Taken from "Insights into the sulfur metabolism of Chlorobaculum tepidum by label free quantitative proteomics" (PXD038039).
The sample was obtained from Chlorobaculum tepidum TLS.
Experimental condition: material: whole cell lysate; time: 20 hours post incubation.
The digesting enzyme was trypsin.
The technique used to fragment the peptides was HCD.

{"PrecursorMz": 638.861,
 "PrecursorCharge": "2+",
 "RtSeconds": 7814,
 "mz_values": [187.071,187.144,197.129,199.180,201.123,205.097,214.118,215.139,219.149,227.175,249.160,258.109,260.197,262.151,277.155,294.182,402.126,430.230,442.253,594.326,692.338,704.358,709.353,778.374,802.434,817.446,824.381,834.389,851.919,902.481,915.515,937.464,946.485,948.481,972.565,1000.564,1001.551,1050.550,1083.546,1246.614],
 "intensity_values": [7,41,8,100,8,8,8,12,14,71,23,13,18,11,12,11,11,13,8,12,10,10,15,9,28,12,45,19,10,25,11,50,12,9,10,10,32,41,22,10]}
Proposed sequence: LLIIDDNGYLK
Match probability: 99%
Calculated monoisotopic mass: 1275.7075 Da | Backbone bonds with an ion: 6 of 10 | Protein: Inosine-5'-monophosphate dehydrogenase (guaB, Q8KCW4) | Measured neutral mass: 1275.707 Da
Fragment ions: 260.197 -> y2, 594.326 -> y5, 709.353 -> y6, 824.381 -> y7, 937.464 -> y8, 1050.550 -> y9, 227.175 -> b2, 199.180 -> a2, 249.160 -> internal-YL-CO, 277.155 -> internal-YL, 402.126 -> internal-DDNG